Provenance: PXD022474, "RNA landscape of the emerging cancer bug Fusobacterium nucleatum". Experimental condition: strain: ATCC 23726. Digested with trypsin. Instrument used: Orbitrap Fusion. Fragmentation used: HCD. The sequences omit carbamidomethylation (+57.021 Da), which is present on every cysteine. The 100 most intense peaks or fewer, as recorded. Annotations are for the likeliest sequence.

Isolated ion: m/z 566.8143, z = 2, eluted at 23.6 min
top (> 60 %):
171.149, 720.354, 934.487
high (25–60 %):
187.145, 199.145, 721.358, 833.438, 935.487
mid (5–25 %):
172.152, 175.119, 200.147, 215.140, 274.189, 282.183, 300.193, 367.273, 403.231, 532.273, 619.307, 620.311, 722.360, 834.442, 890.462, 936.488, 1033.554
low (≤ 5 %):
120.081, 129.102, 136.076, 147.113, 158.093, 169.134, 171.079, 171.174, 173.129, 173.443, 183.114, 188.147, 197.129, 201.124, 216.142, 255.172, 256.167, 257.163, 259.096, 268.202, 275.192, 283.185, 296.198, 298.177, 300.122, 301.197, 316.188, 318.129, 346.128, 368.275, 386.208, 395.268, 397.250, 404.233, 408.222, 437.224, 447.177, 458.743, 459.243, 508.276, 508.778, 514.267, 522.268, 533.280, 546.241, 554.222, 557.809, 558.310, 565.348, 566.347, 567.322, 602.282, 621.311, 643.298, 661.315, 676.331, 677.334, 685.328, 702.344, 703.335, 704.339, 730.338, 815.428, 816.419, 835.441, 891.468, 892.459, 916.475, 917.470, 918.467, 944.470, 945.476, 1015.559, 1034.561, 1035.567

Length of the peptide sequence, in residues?
The peptide is 10 residues long.

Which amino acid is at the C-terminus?
R = arginine.

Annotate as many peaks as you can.
158.09 y1-NH3, 171.15 a2, 172.15 a2 M+1, 173.13 VT-CO internal, 175.12 y1, 183.11 VT-H2O internal, 187.15 TI-CO internal, 188.15 TI-CO internal M+1, 197.13 TI-H2O internal, 199.15 b2, 200.15 b2 M+1, 201.12 VT internal, 215.14 TI internal, 216.14 TI internal M+1, 257.16 y2-NH3, 274.19 y2, 275.19 y2 M+1, 282.18 b3-H2O, 283.19 b3-H2O M+1, 298.18 TIT-H2O internal, 300.12 TSE-H2O internal, 300.19 b3, 301.20 b3 M+1, 316.19 TIT internal, 318.13 TSE internal, 346.13 SEE internal, 386.21 y3-NH3, 395.27 b4-H2O, 403.23 y3, 404.23 y3 M+1, 408.22 y7-H2O^2, 447.18 TSEE internal, 458.74 y8-H2O^2, 459.24 y8-H2O^2 M+1, 508.28 y9-H2O^2, 508.78 y9-H2O^2 M+1, 514.27 y4-H2O, 532.27 y4, 533.28 y4 M+1, 557.81 p-H2O^2, 558.31 p-H2O^2 M+1, 602.28 y5-NH3, 619.31 y5, 620.31 y5 M+1, 621.31 y5 M+2, 702.34 y6-H2O, 703.34 y6-NH3, 704.34 y6-NH3 M+1, 720.35 y6, 721.36 y6 M+1, 722.36 y6 M+2, 815.43 y7-H2O, 816.42 y7-NH3, 833.44 y7, 834.44 y7 M+1, 835.44 y7 M+2, 916.48 y8-H2O, 934.49 y8, 935.49 y8 M+1, 936.49 y8 M+2, 1033.55 y9, 1034.56 y9 M+1, 1035.57 y9 M+2

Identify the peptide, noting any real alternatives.
VVTITSEEVR (99%)

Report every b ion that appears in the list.
b2 and b3.